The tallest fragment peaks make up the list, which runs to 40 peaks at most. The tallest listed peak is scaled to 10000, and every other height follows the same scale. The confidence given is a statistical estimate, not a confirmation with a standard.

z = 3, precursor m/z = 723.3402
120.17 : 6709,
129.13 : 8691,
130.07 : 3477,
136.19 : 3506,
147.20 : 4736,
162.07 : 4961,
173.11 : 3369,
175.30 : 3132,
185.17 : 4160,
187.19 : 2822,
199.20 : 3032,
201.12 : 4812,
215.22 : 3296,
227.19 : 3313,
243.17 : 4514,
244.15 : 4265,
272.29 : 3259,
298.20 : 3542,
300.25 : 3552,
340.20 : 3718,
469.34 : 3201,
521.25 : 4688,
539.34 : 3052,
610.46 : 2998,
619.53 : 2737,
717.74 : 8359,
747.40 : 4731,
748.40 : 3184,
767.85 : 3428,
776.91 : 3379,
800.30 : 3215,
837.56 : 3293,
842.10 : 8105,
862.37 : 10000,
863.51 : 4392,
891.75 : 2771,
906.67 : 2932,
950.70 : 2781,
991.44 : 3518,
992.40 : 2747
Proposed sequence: QDLEMEALTFKPEDWGMK [90%]
Error: +1.0 ppm | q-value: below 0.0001 | Order not fixed by the main ion series: Q1-L3, M5-K11, P12-D14, W15-M17
Assignments: immonium F 120.17; y1-H2O 129.13; y1 147.20; y4 521.25; y10(2+) or y5-NH3 619.53; precursor-H2O(3+) 717.74; y14(2+) 842.10; y7 862.37; y7 isotope 863.51; y15(2+) 906.67

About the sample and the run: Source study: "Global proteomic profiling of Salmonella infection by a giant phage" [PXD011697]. Recorded for this sample: organism: Salmonella enterica serovar Typhimurium; material: cells; medium: M9CA medium with glucose. Proteins were subjected to digestion with trypsin. What were the spectra measured on? Orbitrap Fusion Lumos. Fragment masses are of low resolution, good to about 0.5 m/z.